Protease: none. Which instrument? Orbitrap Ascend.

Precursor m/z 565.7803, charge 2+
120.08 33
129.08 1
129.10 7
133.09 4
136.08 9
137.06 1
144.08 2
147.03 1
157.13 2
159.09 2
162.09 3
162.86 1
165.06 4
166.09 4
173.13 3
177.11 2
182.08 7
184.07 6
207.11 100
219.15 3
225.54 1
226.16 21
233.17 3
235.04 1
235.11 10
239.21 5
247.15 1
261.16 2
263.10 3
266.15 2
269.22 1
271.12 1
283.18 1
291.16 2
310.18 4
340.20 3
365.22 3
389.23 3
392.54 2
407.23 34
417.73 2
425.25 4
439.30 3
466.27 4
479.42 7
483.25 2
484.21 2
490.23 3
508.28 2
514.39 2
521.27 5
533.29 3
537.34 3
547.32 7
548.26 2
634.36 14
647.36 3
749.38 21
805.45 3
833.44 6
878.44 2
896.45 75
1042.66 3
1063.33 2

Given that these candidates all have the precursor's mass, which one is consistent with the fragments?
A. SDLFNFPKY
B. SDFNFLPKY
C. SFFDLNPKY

C = SFFDLNPKY. How many b and y ions match? 3 for A, 3 for B and 8 for C.

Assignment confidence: confident, 99%
What each peak is: 182.08 y1 | 310.18 y2 | 407.23 y3 | 521.27 y4 | 634.36 y5 | 749.38 y6 | 896.45 y7 | 235.11 b2 | 878.44 y7-H2O | 207.11 a2 | 226.16 internal-PK | 263.10 internal-FD | 340.20 internal-NPK | 490.23 internal-FDLN | 120.08 imm(F) | 136.08 imm(Y)